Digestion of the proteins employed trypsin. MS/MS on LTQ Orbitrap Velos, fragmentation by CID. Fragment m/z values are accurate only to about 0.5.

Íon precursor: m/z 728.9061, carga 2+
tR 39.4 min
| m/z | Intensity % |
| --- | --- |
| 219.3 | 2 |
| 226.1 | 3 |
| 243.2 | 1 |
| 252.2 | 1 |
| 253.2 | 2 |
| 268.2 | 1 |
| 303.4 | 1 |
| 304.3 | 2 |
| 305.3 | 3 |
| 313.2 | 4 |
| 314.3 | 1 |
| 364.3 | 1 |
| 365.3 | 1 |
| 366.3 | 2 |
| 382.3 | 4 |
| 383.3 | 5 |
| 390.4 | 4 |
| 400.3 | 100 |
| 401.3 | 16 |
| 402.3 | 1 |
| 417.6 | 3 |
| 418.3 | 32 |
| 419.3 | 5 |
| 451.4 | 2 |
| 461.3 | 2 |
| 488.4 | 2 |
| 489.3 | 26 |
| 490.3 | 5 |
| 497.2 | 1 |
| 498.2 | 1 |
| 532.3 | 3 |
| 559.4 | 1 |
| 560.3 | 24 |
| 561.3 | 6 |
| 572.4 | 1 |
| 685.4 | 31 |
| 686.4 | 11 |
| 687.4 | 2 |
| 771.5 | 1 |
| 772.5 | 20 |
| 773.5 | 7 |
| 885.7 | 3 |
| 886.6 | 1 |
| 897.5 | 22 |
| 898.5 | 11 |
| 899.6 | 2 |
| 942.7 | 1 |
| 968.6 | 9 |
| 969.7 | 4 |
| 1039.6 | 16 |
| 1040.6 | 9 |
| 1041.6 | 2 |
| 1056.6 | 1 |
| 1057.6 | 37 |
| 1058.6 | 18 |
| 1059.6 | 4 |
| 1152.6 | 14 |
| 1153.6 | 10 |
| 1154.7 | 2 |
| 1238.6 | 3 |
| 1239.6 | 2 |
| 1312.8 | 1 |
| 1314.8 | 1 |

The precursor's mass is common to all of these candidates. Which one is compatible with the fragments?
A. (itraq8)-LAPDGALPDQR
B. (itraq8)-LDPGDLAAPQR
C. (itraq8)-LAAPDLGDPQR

Choice C, (itraq8)-LAAPDLGDPQR. For the b and y ions, the match counts are 8 for A, 7 for B and 15 for C.

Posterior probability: 99%
Labelled peaks: 400.3 (y3), 1057.6 (b8), 418.3 (b1), 685.4 (y6), 489.3 (b2), 560.3 (b3), 897.5 (y8), 772.5 (b5), 1058.6 (b8 M+1), 1039.6 (y10), 401.3 (y3 M+1), 898.5 (y8 M+1), 686.4 (y6 M+1), 1040.6 (y10 M+1), 968.6 (y9), 773.5 (b5 M+1), 561.3 (b3 M+1), 490.3 (b2 M+1), 419.3 (b1 M+1), 383.3 (y3-NH3), 382.3 (y3-H2O), 969.7 (y9 M+1), 390.4 (a1), 532.3 (a3), 885.7 (b6), 1154.7 (b9), 461.3 (a2), 886.6 (b6 M+1)